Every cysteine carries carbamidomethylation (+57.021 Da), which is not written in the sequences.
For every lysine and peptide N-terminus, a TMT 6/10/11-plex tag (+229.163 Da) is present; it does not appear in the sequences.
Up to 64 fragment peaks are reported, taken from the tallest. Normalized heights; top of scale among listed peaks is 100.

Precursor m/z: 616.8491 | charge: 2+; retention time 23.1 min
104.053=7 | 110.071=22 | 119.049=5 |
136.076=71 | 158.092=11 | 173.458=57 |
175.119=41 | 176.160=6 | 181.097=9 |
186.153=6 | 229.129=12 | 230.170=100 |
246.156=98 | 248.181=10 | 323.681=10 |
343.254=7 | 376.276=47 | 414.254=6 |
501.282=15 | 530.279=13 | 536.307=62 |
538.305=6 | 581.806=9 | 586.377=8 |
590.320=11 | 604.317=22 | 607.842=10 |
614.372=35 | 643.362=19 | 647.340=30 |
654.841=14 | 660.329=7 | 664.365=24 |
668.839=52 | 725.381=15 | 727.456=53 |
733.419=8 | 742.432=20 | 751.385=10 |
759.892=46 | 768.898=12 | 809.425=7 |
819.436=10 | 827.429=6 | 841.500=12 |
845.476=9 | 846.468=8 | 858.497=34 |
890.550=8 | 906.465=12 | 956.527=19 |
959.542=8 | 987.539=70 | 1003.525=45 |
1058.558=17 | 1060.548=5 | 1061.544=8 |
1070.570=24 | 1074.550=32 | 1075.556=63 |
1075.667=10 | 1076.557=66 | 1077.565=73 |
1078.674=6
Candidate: PSSILMEAR [very strong, 99%]
Chemical formula: C50[13C]4H94N13[15N]O16S; Calculated monoisotopic mass: 1231.6797 Da; Precursor error: +3.2 ppm; Share of listed intensity explained: 34%; Bond coverage: 8 of 8; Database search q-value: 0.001; Protein: Acrosin (ACR, P10323); Neutral mass: 1231.684 Da
Marked peaks:
- y1, 175.12
- y2, 246.16
- y7, 819.44
- y8, 906.47
- b2, 414.25
- b3, 501.28
- b4, 614.37
- b5, 727.46
- b6, 858.50
- b7, 987.54
- y1-NH3, 158.09
- y2-NH3, 229.13
- a4, 586.38
- a7, 959.54
- parent-H2O^2, 607.84
- immonium M, 104.05
- tag ion, 230.17

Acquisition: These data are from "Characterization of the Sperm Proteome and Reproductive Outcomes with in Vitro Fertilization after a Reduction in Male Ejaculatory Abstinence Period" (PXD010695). The sample derives from Homo sapiens. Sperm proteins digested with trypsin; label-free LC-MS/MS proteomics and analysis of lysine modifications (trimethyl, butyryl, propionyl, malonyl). Recorded for this sample: material: sperm from semen; clinical group: normal. Enzyme used for proteolysis: trypsin. Acquired on Orbitrap Fusion with HCD.